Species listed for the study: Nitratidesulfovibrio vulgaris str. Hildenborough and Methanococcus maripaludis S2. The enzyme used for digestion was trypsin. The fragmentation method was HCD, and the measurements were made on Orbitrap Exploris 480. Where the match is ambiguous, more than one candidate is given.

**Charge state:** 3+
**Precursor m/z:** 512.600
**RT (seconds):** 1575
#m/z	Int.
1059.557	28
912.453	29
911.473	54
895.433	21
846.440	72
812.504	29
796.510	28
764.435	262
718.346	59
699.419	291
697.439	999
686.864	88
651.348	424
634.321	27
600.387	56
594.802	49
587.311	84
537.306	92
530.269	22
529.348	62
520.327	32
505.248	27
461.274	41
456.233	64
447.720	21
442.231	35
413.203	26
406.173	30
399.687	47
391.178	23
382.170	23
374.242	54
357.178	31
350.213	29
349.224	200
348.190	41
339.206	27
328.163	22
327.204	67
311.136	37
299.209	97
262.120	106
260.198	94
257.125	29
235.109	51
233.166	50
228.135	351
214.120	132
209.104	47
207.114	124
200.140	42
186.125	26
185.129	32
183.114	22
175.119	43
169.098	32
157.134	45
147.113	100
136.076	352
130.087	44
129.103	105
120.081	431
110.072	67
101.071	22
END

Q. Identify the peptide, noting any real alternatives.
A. YAIENVKMPDDLK
How sure: 99%

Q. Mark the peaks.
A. y(1)-H2O (129.103); y(1)-NH3 (130.087); immonium Y (136.076); y(1) (147.113); a(2) (207.114); b(2) (235.109); y(2) (260.198); b(3) (348.190); int IEN (357.178); y(5) (587.311); y(10)++ (594.802); y(11)++ (651.348); y(12)++ (686.864); y(6) (718.346); y(7) (846.440); y(9) (1059.557)

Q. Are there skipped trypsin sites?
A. Yes, 1: after K7.

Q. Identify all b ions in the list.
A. b2 and b3.